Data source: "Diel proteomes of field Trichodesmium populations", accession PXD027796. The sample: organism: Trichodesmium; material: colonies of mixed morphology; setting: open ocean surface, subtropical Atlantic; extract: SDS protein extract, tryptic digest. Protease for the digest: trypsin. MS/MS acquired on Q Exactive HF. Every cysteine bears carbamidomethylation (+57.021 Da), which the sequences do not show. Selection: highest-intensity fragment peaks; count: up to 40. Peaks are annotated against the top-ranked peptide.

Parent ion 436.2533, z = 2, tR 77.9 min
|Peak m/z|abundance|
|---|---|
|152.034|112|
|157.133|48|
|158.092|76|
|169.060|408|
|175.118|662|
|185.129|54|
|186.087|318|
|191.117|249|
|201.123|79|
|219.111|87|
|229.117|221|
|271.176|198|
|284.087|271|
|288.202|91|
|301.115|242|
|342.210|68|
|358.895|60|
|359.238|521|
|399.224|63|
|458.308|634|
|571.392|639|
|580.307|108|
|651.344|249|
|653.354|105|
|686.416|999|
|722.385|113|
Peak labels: 175.118 (y1 +R) | 288.202 (y2 +I) | 359.238 (y3 +A) | 458.308 (y4 +V) | 571.392 (y5 +L) | 686.416 (y6 +D) | 186.087 (b2 +GQ) | 301.115 (b3 +D) | 271.176 (y2-NH3) | 342.210 (y3-NH3) | 399.224 (y7-NH3++) | 169.060 (b2-NH3) | 284.087 (b3-NH3) | 158.092 (a2) | 157.133 (internal AI-CO) | 185.129 (internal AI) | 201.123 (internal DL-CO) | 229.117 (internal DL)
Matches:
- GQDLVAIR (95%)
Modified residues: none; Observed mass: 870.492 Da